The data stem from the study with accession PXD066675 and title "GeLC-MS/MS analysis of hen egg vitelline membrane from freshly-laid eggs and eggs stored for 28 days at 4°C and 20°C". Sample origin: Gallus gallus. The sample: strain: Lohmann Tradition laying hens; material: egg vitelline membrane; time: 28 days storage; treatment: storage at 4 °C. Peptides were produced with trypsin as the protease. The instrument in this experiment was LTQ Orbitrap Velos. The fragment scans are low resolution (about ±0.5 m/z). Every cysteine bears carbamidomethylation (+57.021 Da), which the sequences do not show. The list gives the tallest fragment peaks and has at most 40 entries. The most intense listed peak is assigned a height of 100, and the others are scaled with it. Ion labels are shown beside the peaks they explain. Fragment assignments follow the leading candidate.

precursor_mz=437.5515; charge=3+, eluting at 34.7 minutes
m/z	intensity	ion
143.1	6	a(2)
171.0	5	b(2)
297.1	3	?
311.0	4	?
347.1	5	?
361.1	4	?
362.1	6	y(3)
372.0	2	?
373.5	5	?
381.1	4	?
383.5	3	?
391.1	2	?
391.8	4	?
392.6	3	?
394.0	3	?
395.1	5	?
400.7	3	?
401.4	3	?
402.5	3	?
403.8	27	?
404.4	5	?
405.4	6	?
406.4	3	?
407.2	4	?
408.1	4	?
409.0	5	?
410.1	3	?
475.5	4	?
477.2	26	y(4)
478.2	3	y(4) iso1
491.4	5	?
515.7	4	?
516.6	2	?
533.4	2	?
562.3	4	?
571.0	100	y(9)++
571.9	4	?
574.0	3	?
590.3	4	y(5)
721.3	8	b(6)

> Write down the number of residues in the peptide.
11 residues.

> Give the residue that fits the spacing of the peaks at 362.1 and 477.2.
Spacing 115.1 -> aspartate (D), residue mass 115.0.

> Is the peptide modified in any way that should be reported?
Nope.

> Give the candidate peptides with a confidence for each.
GICKDFLDSKQ
ID confidence: very high, 99%
Alternatives: none

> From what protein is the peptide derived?
Cochlin (COCH, O42163), residues 537 to 547.

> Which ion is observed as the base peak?
m/z 571.0: y(9)++, the last 9 residues (CKDFLDSKQ), charge 2+.

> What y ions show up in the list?
y3, y4, y5 and y9.

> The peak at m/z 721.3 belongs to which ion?
m/z 721.3 is assigned as b(6), that is, the first 6 residues (GICKDF), charge 1+.